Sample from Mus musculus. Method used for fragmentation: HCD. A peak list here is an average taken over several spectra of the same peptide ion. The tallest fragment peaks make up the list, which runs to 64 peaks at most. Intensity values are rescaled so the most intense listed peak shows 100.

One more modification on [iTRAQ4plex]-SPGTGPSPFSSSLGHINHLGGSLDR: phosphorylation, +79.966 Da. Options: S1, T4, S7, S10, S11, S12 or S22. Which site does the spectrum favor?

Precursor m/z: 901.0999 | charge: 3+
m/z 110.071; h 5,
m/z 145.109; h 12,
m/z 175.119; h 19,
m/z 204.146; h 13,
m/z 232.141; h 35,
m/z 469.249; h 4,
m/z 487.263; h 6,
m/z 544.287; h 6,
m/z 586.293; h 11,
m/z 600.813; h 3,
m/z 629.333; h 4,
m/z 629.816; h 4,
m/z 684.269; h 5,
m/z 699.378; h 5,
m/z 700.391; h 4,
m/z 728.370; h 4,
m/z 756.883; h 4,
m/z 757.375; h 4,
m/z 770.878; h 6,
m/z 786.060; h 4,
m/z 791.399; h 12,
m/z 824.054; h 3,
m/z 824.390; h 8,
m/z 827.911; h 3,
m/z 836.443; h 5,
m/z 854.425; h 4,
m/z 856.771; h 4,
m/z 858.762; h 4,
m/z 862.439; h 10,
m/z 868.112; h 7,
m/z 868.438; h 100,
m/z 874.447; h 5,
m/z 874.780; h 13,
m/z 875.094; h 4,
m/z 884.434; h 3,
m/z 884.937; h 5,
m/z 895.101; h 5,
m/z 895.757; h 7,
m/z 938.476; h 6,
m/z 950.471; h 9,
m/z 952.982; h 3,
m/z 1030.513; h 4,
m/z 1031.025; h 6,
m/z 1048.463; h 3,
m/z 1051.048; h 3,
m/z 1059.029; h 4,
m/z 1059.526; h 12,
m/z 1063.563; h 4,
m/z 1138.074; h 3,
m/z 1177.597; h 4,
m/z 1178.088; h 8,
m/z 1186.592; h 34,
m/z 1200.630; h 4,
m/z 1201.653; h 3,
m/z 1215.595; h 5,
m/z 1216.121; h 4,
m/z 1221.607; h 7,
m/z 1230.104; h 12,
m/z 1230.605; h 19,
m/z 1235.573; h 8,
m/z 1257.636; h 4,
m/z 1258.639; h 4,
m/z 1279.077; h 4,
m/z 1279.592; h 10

It sits on S22: [iTRAQ4plex]-SPGTGPSPFSSSLGHINHLGGS[Phospho]LDR. Modification at S22 explains y6 at 684.269, b15++ at 770.878 and b18++ at 952.982; modification at S12 does not. S22 accounts for y6 at 684.269, b15++ at 770.878 and b18++ at 952.982, which S11 cannot do. Ion evidence (y6 at 684.269, b15++ at 770.878 and b10 at 1059.526) fits S22, not S10.

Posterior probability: 0.99
Fragment annotation: 175.119: y1, 684.269: y6, 1048.463: y9, 1235.573: y24++, 824.054: y24+++, 232.141: b1, 487.263: b4, 544.287: b5, 728.370: b7, 1059.526: b10, 770.878: b15++, 884.434: b17++, 952.982: b18++, 586.293: y6-H3PO4, 699.378: y7-H3PO4, 836.443: y8-H3PO4, 950.471: y9-H3PO4, 1063.563: y10-H3PO4, 1200.630: y11-H3PO4, 600.813: y11-H3PO4++, 1257.636: y12-H3PO4, 629.333: y12-H3PO4++, 938.476: y18-H3PO4++, 1030.513: y20-H3PO4++, 1059.029: y21-H3PO4++, 1138.074: y23-H3PO4++, 1186.592: y24-H3PO4++, 469.249: b4-H2O, 1215.595: b12-H2O, 204.146: a1, 868.438: p-H3PO4+++, 895.101: p-H2O+++, 110.071: imm. H, 145.109: whole tag, 700.391: y7-H3PO4 isotope, 824.390: y24+++ isotope, 884.937: b17++ isotope, 1031.025: y20-H3PO4++ isotope, 1201.653: y11-H3PO4 isotope, 1258.639: y12-H3PO4 isotope